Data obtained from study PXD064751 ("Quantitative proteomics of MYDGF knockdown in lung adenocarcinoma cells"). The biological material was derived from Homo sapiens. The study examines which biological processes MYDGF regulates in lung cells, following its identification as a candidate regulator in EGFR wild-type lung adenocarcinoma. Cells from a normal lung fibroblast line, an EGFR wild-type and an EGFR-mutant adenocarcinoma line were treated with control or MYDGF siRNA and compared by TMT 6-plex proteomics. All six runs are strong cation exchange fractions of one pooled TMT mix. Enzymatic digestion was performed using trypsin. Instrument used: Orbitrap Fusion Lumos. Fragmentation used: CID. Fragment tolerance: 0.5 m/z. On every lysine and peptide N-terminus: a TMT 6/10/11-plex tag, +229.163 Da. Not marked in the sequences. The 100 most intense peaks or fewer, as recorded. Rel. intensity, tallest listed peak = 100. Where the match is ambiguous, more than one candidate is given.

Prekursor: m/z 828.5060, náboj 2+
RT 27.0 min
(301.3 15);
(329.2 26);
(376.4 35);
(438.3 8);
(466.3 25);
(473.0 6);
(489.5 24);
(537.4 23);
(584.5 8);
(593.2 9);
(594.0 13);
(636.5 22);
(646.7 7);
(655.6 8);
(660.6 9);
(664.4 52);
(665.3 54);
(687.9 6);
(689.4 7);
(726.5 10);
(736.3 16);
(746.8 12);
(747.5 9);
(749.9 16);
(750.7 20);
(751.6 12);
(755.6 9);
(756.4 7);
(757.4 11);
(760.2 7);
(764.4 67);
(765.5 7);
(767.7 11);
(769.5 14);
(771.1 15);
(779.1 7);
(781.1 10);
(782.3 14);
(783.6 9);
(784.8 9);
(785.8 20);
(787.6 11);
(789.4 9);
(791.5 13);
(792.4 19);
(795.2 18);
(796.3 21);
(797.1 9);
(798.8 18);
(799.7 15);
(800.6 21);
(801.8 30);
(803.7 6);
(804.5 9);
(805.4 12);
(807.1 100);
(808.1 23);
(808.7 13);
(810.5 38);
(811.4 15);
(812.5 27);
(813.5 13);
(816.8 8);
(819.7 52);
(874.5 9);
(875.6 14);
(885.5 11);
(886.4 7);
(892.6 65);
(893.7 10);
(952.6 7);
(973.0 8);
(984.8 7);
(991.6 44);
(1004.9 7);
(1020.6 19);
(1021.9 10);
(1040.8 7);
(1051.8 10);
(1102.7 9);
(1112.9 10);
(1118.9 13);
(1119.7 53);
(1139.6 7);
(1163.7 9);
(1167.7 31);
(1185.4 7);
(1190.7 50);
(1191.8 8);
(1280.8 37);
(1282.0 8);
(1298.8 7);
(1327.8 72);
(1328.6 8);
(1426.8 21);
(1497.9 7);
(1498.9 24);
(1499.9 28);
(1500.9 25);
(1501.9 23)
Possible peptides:
  VHAQVQQFLK 99%
Elemental formula: C71[13C]8H128N18[15N]2O18
Calculated mass: 1654.9925 Da
Mass error: +3.0 ppm
Cleavages seen: 8 of 9
Measured neutral mass: 1654.997 Da
Order not shown by the fragments: none
Annotation: 301.3 (a1), 329.2 (b1), 376.4 (y1), 438.3 (a2), 466.3 (b2), 489.5 (y2), 537.4 (b3), 636.5 (y3), 664.4 (y9(2+)), 665.3 (b4), 747.5 (y4-NH3 or b5-NH3), 764.4 (y4 or b5), 819.7 (parent-H2O(2+)), 874.5 (b6-H2O), 875.6 (b6-NH3 or y5-NH3), 892.6 (y5), 893.7 (y5 13C), 991.6 (y6), 1020.6 (b7), 1119.7 (y7), 1139.6 (a8), 1167.7 (b8), 1190.7 (y8), 1191.8 (y8 13C), 1280.8 (b9), 1327.8 (y9), 1328.6 (y9 13C)